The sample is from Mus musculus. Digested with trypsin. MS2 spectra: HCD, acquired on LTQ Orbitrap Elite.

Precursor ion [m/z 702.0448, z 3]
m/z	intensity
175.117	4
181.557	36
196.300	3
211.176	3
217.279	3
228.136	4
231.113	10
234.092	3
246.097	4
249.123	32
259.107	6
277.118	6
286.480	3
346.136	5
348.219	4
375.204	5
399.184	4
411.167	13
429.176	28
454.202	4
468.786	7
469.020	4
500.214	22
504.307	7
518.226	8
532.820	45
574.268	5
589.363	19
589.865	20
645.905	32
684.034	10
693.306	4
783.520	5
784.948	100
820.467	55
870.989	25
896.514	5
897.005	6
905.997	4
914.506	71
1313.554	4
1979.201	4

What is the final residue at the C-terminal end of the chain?
Arginine, written R.

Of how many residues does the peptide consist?
Number of residues: 19.

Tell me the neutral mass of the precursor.
With 1.00728 as the proton mass, (m/z − 1.00728) × 3 = 2103.113 Da.

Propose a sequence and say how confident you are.
- EFSTAYDLLGALQPGRPLR (prob. 0.99)

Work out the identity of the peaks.
y1 175.117, a2 249.123, b2-H2O 259.107, b2 277.118, b3-H2O 346.136, y6++ 348.219, y8++ 468.786, y9++ 504.307, b5-H2O 518.226, y10++ 532.820, y11++ 589.363, y11++ isotope 589.865, y12++ 645.905, y14++ 784.948, y15++ 820.467, y16++ 870.989, y17-NH3++ 905.997, y17++ 914.506

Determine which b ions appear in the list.
b2.

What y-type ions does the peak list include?
y1, y6, y8, y9, y10, y11, y12, y14, y15, y16 and y17.

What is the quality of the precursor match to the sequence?
We calculate m/z 702.0444, so the error is +0.6 ppm.

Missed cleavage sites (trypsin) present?
Missed sites: 0.